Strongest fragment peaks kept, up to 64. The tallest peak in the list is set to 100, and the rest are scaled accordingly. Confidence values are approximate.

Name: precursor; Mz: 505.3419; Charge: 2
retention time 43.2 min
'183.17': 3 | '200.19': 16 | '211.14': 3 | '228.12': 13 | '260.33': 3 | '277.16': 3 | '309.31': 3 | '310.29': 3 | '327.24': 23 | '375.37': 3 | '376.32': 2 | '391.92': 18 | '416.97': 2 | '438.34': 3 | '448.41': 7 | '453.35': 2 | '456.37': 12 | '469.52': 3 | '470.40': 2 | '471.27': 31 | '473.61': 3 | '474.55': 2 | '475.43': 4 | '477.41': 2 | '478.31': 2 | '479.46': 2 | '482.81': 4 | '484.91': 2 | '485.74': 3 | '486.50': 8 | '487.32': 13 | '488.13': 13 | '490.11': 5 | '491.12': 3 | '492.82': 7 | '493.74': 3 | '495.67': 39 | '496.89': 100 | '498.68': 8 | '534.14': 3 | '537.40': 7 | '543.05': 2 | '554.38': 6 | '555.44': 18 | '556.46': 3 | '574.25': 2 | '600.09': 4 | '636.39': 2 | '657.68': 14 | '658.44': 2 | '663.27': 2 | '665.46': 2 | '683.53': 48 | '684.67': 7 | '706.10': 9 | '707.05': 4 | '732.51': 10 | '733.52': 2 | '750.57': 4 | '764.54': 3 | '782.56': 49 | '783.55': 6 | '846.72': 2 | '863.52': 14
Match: NLVKVPVLK, 99%
Modified residues: none; Theoretical neutral mass: 1008.6696 Da; Precursor mass error: -0.3 ppm; Matched intensity: 43%; Backbone bonds with an ion: 6 of 8; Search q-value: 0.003; Protein: Small ribosomal subunit protein uS5 (rpsE, Q8A493); Species: Bacteroides thetaiotaomicron; Measured neutral mass: 1008.669 Da; Order not shown by the fragments: N1-L2, P6-V7
Peaks accounted for:
- a(2), 200.19
- b(2)-NH3, 211.14
- b(2), 228.12
- y(2), 260.33
- b(3)-H2O, 309.31
- b(3), 327.24
- y(7) 2+, 391.92
- y(4), 456.37
- b(5), 554.38
- y(5), 555.44
- y(5) 13C, 556.46
- y(6)-H2O, 665.46
- y(6), 683.53
- y(6) 13C, 684.67
- b(7)-H2O, 732.51
- b(7), 750.57
- y(7)-H2O, 764.54
- y(7), 782.56
- y(7) 13C, 783.55
- b(8), 863.52

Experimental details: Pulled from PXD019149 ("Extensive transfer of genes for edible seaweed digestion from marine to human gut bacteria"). Species sampled: Bacteroides thetaiotaomicron. Bacteroides thetaiotaomicron strain 3731 was grown on seaweed-derived carrageenan or galactose as the sole carbon source, in triplicate. Soluble, secreted and membrane proteomes were enriched and analysed by LC-MS/MS to find proteins used in seaweed polysaccharide degradation. Cells harvested in mid-exponential phase; soluble proteome by sonication, then SDS-PAGE with 10 gel slices and trypsin digestion; nano-UPLC C18 reversed-phase on LTQ-Orbitrap. The protein sample was treated with trypsin for digestion. Fragmentation was carried out by CID, with LTQ Orbitrap Classic as the instrument. Fragment masses are of low resolution, good to about 0.5 m/z.